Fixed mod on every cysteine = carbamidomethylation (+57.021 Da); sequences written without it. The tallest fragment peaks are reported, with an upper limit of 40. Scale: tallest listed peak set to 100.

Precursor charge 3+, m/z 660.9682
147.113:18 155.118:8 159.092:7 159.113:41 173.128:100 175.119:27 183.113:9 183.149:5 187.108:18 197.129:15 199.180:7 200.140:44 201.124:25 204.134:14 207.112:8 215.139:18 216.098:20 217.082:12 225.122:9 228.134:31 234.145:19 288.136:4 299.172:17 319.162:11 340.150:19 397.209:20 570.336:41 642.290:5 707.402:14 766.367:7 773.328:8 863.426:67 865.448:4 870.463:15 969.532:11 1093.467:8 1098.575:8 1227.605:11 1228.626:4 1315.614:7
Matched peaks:
m/z 173.128: a2
m/z 201.124: b2
m/z 397.209: y3
m/z 234.145: y2
m/z 147.113: y1
m/z 183.113: b2-H2O
m/z 773.328: y6
m/z 1315.614: y11
m/z 642.290: y5
Proposed peptides: {"TVASFCAEDKVMNMYSK": "90%"}
Molecular formula: C84H133N21O28S3
Bond coverage: 7 of 16
Further peaks fit a co-eluting peptide: NIAIGGVQEEVYHPNALR/3 at m/z 660.68, with y1 175.119, b2 228.134, b3 299.172, y5 570.336, y7 870.463, y8 969.532, y9 1098.575, y10 1227.605

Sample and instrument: The sample was taken from Arabidopsis thaliana. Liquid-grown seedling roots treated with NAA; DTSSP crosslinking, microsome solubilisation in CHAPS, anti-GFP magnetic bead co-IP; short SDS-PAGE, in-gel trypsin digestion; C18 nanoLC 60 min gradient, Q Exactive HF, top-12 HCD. Recorded for this sample: strain: Col-0; material: roots; treatment: naphthyl acetic acid; dose: 5 µM; time: 3 days after treatment (17 days growth); medium: 0.3x Murashige and Skoog, 1% sucrose, liquid; extract: anti-GFP co-immunoprecipitation of crosslinked microsomes. Enzyme used for proteolysis: trypsin.